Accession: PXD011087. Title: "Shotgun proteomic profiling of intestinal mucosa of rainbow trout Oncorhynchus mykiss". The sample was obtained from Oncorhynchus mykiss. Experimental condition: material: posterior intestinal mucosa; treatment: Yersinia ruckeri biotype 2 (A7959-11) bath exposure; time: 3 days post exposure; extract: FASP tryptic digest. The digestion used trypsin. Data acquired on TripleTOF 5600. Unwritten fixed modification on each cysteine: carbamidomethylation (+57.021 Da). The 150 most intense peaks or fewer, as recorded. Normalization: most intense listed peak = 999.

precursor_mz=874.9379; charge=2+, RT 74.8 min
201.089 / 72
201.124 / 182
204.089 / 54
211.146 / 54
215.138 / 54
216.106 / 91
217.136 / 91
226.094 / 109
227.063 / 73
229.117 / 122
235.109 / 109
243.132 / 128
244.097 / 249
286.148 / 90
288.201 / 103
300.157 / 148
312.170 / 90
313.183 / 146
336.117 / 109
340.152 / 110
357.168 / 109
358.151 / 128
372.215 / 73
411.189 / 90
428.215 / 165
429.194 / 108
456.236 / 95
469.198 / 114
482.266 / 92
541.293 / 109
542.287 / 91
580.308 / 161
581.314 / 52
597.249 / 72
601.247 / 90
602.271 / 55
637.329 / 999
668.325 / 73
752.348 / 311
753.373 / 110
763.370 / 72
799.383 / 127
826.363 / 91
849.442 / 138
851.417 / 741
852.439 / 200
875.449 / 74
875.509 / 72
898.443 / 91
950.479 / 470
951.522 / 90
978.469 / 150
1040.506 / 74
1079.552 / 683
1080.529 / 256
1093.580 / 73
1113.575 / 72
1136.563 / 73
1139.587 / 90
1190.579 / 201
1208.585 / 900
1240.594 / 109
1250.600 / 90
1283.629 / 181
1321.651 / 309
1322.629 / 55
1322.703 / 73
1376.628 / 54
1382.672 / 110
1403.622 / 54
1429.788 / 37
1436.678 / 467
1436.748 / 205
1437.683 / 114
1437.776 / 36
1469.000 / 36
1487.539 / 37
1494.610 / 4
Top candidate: ALQDLEEVVDGYLER
Posterior probability: 99%
PTMs: none
Chemical formula: C76H121N19O28
Precursor error: -0.9 ppm
Explained intensity: 57%
Measured neutral mass: 1747.861 Da
Assignments: [(580.31, "y4+"), (637.33, "y5+"), (752.35, "y6+"), (851.42, "y7+"), (950.48, "y8+"), (1079.55, "y9+"), (1208.59, "y10+"), (1321.65, "y11+"), (1436.68, "y12+"), (313.18, "b3+"), (428.22, "b4+"), (541.29, "b5+"), (799.38, "b7+"), (898.44, "b8+"), (286.15, "y2-H2O+"), (1190.58, "y10-H2O+"), (411.19, "b4-NH3+"), (201.12, "int DL-CO"), (215.14, "int LE-CO"), (229.12, "int DL"), (243.13, "int LE"), (336.12, "int DGY"), (581.31, "y4+ M+1"), (1437.68, "y12+ M+1")]